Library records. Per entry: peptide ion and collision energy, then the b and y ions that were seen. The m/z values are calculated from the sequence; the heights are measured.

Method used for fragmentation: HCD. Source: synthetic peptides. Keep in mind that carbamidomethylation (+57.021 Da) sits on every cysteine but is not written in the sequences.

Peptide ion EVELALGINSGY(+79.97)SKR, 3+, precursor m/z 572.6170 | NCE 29
175.119|140 y1
229.118|180 b2
358.161|110 b3
389.168|60 y6^2
390.246|40 y3
446.190|270 y7^2
502.732|110 y8^2
531.242|889 y9^2
587.784|999 y10^2
623.303|919 y11^2
655.366|40 b6
679.845|380 y12^2
690.297|230 y5
744.366|360 y13^2
777.329|380 y6
891.372|699 y7
1004.456|90 y8
1061.478|330 y9
1174.562|70 y10

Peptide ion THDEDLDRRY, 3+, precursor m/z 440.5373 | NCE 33
182.081|20 y1
239.114|230 b2
247.645|390 y3^2
338.182|30 y2
354.141|40 b3
361.701|519 y5^2
419.214|60 y6^2
483.183|10 b4
483.736|270 y7^2
494.283|40 y3
541.249|999 y8^2
598.210|70 b5
609.779|160 y9^2

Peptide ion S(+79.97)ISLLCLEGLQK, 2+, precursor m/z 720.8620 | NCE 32
147.113|130 y1
275.171|150 y2
281.090|200 b2
368.122|170 b3
388.255|50 y3
424.221|20 y7^2
445.277|370 y4
480.763|40 y8^2
481.206|30 b4
574.320|250 y5
687.404|280 y6
847.434|999 y7
960.518|939 y8
1073.602|240 y9
1160.634|350 y10

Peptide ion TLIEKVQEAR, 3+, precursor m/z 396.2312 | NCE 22
215.139|140 b2
246.156|20 y2
365.714|90 y6^2
430.235|120 y7^2
486.777|999 y8^2
503.257|40 y4
543.319|80 y9^2
602.326|50 y5
730.421|30 y6

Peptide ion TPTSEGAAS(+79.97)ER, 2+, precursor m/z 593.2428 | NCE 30
175.119|260 y1
199.108|999 b2
300.155|330 b3
304.162|340 y2
387.187|260 b4
516.230|320 b5
542.719|290 y10^2
670.256|500 y6
799.298|160 y7
886.330|350 y8
987.378|470 y9

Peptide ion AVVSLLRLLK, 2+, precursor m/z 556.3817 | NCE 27
147.113|220 y1
171.113|500 b2
260.197|70 y2
270.181|160 b3
357.213|80 b4
370.245|90 b7^2
373.281|50 y3
421.795|100 y7^2
426.787|50 b8^2
470.297|40 b5
471.329|999 y8^2
483.329|20 b9^2
520.863|120 y9^2
529.382|130 y4
583.381|20 b6
642.466|280 y5
739.482|90 b7
755.550|190 y6
842.582|869 y7
852.567|250 b8
941.651|689 y8
965.651|390 b9

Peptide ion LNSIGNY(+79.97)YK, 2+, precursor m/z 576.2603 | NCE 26
147.113|30 y1
228.134|400 b2
310.176|40 y2
315.166|210 b3
419.181|10 y6^2
428.250|20 b4
462.697|30 y7^2
519.718|60 y8^2
553.206|50 y3
667.249|70 y4
724.270|999 y5
837.354|230 y6
924.386|659 y7
1038.429|140 y8

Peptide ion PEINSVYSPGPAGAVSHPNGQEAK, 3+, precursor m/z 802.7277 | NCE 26
218.150|20 y2
227.103|60 b2
340.187|30 b3
454.230|20 b4
541.262|20 b5
640.330|20 b6
681.842|30 y14^2
710.352|20 y15^2
743.368|40 y7
758.879|230 y16^2
802.395|999 y17^2
803.393|210 b7
883.926|140 y18^2
933.461|50 y19^2
967.459|30 y9
976.977|60 y20^2
1033.998|60 y21^2
1090.540|50 y22^2